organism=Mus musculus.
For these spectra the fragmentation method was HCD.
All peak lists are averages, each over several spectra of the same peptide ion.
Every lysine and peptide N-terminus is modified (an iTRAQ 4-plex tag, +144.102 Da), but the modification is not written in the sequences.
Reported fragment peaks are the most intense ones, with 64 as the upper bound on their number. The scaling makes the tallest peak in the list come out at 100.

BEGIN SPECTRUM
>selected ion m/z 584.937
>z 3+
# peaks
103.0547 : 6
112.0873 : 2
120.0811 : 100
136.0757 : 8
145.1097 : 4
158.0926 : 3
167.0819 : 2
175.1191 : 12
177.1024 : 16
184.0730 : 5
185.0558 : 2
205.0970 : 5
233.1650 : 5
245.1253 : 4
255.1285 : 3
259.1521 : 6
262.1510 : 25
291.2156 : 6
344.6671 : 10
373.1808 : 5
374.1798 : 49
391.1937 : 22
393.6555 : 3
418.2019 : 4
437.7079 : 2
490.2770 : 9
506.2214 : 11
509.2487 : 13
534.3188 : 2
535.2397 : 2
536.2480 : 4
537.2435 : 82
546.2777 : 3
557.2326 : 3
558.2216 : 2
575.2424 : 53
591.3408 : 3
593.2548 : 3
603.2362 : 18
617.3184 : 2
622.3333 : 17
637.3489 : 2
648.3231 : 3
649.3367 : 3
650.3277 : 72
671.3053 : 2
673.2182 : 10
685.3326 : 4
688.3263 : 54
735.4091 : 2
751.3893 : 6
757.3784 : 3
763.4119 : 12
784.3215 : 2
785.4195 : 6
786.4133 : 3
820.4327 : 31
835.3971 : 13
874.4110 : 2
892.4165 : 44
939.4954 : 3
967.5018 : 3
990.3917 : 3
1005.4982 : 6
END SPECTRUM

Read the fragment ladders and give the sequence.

The 3+ precursor ion, m/z 584.937, has neutral mass 1751.789 Da.

Stepping through the y ions from the C-terminus, beginning from water plus a proton (19.018):
y1 175.1191: +156.1013 = R
y2 262.1510: +87.0319 = S
y3 391.1937: +129.0427 = E
y4 506.2214: +115.0277 = D
y5 673.2182: +166.9968 = S(+79.97)
y? 990.3917: +317.1735 = a stretch of undetermined residues
From the last y ion to the whole peptide (MH+): 762.40 = a stretch of undetermined residues

b ions read from the N-terminal end; the starting point is a proton (1.007):
b1 259.1521: +258.1448 = N with the terminal +144.10
b2 374.1798: +115.0277 = D
b3 537.2435: +163.0637 = Y
b4 650.3277: +113.0842 = L/I
b5 763.4119: +113.0842 = L/I
b6 820.4327: +57.0208 = G
b7 967.5018: +147.0691 = F

b 967.5018 plus y 673.2182 differs from the neutral mass plus two protons by 113.08 = L/I

Answer: the peptide is NDYLLGFLS(ph)DESR, with calculated mass 1751.789 Da. The ladders do not distinguish L from I.

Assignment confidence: 99%
Explained peaks:
- y1, 175.1191
- y2, 262.1510
- y3, 391.1937
- y4, 506.2214
- y5, 673.2182
- y6^2, 393.6555
- y8, 990.3917
- b1, 259.1521
- b2, 374.1798
- b3, 537.2435
- b4, 650.3277
- b5, 763.4119
- b6, 820.4327
- b7, 967.5018
- y1-NH3, 158.0926
- y2-NH3, 245.1253
- y3-H2O, 373.1808
- y5-H3PO4, 575.2424
- y6-H3PO4, 688.3263
- y6-H3PO4^2, 344.6671
- y7-H3PO4, 835.3971
- y7-H3PO4^2, 418.2019
- y8-H3PO4, 892.4165
- y9-H3PO4, 1005.4982
- a3, 509.2487
- a4, 622.3333
- a5, 735.4091
- a7, 939.4954
- internal-GF-CO, 177.1024
- internal-GF, 205.0970
- imm R-NH3, 112.0873
- imm F, 120.0811
- imm Y, 136.0757
- intact tag, 145.1097